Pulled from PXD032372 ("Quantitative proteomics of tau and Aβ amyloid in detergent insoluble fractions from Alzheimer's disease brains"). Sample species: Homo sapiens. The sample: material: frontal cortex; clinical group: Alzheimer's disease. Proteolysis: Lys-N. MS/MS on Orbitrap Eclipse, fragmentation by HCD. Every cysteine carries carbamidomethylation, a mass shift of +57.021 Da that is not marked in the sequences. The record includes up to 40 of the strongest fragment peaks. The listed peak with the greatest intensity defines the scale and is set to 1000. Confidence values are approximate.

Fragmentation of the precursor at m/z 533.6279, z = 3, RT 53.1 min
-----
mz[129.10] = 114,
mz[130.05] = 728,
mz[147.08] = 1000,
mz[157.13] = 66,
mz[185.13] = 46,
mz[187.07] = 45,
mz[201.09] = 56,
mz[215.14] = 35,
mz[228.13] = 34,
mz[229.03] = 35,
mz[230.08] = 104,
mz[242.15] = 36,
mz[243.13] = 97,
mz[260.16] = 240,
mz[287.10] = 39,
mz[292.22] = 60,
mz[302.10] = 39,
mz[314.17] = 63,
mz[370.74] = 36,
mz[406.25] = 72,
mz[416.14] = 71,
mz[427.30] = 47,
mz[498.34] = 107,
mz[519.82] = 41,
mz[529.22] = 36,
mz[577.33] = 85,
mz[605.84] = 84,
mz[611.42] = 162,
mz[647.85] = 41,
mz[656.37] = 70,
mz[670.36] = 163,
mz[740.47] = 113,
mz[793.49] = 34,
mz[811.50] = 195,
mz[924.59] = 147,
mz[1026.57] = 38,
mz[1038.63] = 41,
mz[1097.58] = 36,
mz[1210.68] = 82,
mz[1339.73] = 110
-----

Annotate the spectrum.
129.10 b(2)^2, 130.05 y(1)-17, 147.08 y(1), 157.13 AI-28 internal, 185.13 AI internal, 187.07 GE internal, 201.09 EA internal, 228.13 LN internal, 230.08 ND internal, 242.15 y(2)-18, 243.13 y(2)-17, 260.16 y(2), 287.10 NDG internal, 302.10 DGE internal, 314.17 AIE internal, 370.74 b(7)^2, 406.25 b(8)^2, 416.14 NDGE internal, 427.30 b(4), 498.34 b(5), 519.82 b(10)^2, 577.33 b(11)^2, 605.84 b(12)^2, 611.42 b(6), 670.36 b(13)^2, 740.47 b(7), 793.49 b(8)-18, 811.50 b(8), 924.59 b(9), 1038.63 b(10), 1210.68 b(12), 1339.73 b(13)

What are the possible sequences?
KKVAAIEALNDGELQ (prob. 0.99)